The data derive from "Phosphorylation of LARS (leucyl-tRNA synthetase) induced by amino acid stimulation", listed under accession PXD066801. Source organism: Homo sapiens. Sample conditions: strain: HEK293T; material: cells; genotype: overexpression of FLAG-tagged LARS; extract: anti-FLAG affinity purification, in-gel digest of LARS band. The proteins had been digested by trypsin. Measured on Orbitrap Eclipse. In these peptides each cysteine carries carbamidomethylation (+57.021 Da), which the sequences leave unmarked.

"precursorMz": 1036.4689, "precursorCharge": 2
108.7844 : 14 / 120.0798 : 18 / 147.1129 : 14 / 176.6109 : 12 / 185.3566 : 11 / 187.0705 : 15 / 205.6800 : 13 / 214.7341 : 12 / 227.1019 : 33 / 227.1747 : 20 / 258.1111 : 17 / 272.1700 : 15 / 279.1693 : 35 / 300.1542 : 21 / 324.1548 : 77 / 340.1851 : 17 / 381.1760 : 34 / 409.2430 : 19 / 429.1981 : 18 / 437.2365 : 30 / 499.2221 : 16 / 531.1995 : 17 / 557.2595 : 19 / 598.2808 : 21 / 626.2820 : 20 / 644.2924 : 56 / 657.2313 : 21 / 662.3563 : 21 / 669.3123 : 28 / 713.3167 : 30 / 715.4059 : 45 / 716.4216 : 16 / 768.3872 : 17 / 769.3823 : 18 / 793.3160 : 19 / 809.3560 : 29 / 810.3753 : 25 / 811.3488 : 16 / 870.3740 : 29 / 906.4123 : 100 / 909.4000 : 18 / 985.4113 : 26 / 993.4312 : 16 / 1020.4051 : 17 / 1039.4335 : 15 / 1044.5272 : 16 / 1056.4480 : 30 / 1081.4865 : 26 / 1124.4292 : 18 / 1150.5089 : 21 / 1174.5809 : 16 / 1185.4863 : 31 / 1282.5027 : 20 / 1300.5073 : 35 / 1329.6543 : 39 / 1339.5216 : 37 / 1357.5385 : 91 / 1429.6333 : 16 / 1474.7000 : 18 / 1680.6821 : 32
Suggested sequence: IGEEQSPEDAEDGPPELLF [firm]
PTMs: none | Formula: C90H134N20O36 | Theoretical neutral mass: 2070.9270 Da | Bond coverage: 12 of 18 | Source protein: Histone-binding protein RBBP4 (RBBP4, Q09028) | Position in protein: 350-368 | Taxon: Homo sapiens | Measured neutral mass: 2070.923 Da | Cleavage: one end was not made by the enzyme | Order not fixed by the main ion series: I1-E3, P7-E8, P14-E16, L18-F19
Explained peaks:
m/z 279.1693: y2
m/z 715.4059: y6
m/z 300.1542: b3
m/z 429.1981: b4
m/z 557.2595: b5
m/z 644.2924: b6
m/z 870.3740: b8
m/z 985.4113: b9
m/z 1056.4480: b10
m/z 1185.4863: b11
m/z 1300.5073: b12
m/z 1357.5385: b13
m/z 1680.6821: b16
m/z 626.2820: b6-18
m/z 1039.4335: b10-17
m/z 1282.5027: b12-18
m/z 1339.5216: b13-18
m/z 324.1548: internal PPE
m/z 340.1851: internal PEL
m/z 381.1760: internal GPPE
m/z 437.2365: internal PPEL
m/z 657.2313: internal PEDAED
m/z 120.0798: F immonium